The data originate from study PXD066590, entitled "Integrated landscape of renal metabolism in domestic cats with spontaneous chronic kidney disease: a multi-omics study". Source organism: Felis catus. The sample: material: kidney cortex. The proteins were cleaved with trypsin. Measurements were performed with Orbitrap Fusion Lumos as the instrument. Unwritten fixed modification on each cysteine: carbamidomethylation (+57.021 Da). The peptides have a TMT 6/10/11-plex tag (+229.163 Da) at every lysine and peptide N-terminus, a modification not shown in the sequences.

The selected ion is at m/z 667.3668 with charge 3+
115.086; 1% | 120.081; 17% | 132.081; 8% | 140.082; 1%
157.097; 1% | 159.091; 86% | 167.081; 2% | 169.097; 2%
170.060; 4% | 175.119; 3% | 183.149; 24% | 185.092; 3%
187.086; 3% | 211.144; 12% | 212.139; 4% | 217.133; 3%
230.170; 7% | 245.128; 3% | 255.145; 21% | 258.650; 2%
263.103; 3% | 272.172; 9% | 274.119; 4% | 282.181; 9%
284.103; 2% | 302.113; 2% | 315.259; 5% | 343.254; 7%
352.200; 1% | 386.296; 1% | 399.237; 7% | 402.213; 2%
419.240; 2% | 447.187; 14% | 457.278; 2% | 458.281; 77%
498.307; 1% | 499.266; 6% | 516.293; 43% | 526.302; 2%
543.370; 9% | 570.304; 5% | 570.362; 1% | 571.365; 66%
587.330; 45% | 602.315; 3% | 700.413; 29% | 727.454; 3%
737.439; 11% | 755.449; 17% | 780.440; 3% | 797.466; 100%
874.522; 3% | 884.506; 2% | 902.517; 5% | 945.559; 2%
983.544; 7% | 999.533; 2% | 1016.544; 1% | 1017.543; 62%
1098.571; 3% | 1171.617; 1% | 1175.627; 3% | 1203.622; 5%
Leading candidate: IDIPSFDWPIAPFPR
Reliability: firm, 99%
Mods: only the fixed ones
Molecular formula: C95[13C]4H143N20[15N]O23
Precursor mass error: +0.8 ppm
Matched intensity: 95%
Bonds covered: 13 of 14
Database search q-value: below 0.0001
Protein match: 4-aminobutyrate aminotransferase, mitochondrial (ABAT, A0ABI7WPM3)
Peaks accounted for: 120.081 = immonium F, 157.097 = internal PS-CO, 159.091 = immonium W, 167.081 = internal PS-H2O, 169.097 = internal AP, 175.119 = y1, 183.149 = internal IP-CO, 185.092 = internal PS, 211.144 = internal IP, 217.133 = internal PF-CO, 230.170 = tag ion, 245.128 = internal PF, 255.145 = y2-NH3, 258.650 = y4 2+, 263.103 = internal FD, 272.172 = y2, 274.119 = internal DW-CO, 282.181 = internal PIA, 302.113 = internal DW, 315.259 = a1, 343.254 = b1, 399.237 = y7 2+, 402.213 = y3-NH3, 419.240 = y3, 447.187 = internal PSFD, 458.281 = b2, 499.266 = y4-NH3, 516.293 = y4, 526.302 = internal PIAPF, 543.370 = a3, 570.304 = y5-NH3, 571.365 = b3, 587.330 = y5, 700.413 = y6, 727.454 = a5, 737.439 = b5-H2O, 755.449 = b5, 780.440 = y7-NH3, 797.466 = y7, 874.522 = a6, 884.506 = b6-H2O, 902.517 = b6, 983.544 = y8, 999.533 = b7-H2O, 1017.543 = b7, 1098.571 = y9, 1175.627 = a8, 1203.622 = b8